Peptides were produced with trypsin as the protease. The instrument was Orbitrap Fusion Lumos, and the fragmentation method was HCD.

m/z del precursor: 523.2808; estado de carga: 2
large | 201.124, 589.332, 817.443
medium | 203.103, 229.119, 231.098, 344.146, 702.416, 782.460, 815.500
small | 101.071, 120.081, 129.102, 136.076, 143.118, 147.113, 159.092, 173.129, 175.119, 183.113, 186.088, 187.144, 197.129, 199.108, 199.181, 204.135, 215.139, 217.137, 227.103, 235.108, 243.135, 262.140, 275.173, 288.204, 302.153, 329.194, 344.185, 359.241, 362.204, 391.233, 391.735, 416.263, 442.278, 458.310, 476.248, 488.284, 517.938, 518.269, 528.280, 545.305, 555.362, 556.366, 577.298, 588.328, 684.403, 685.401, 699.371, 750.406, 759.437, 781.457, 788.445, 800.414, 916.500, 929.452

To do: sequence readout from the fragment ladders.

The neutral mass is 1044.547 Da for the 2+ precursor at m/z 523.2808.

Start at 19.018 (water plus a proton) and follow the y series from the C-terminus:
y1 147.113: +128.095 = K
y2 204.135: +57.022 = G
y3 275.173: +71.038 = A
y4 362.204: +87.031 = S
y5 476.248: +114.044 = N
y6 589.332: +113.084 = L/I
y7 702.416: +113.084 = L/I
y8 817.443: +115.027 = D
From the final y ion to the whole peptide (MH+): 228.11 = tentatively D + L/I, or E + V, or M + P, order unknown

For the b series, read from the N-terminus and start from a proton (1.007):
b2 229.119: +228.112 = tentatively D + L/I, or E + V, or M + P, order unknown
b3 344.146: +115.027 = D

From these steps alone: <gap 228.112>DLLNSAGK. Leu and Ile weigh the same, so both are written L.

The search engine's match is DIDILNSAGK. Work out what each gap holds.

- DI: calculated 228.111, observed 228.112
Calculated mass 1044.545 Da; observed 1044.547 Da.

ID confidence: confident
Fragment matches: [(201.124, "a2"), (817.443, "y8"), (589.332, "y6"), (702.416, "y7"), (229.119, "b2"), (344.146, "b3"), (476.248, "y5"), (129.102, "y1-H2O"), (362.204, "y4"), (147.113, "y1"), (800.414, "y8-NH3"), (204.135, "y2"), (275.173, "y3"), (684.403, "y7-H2O")]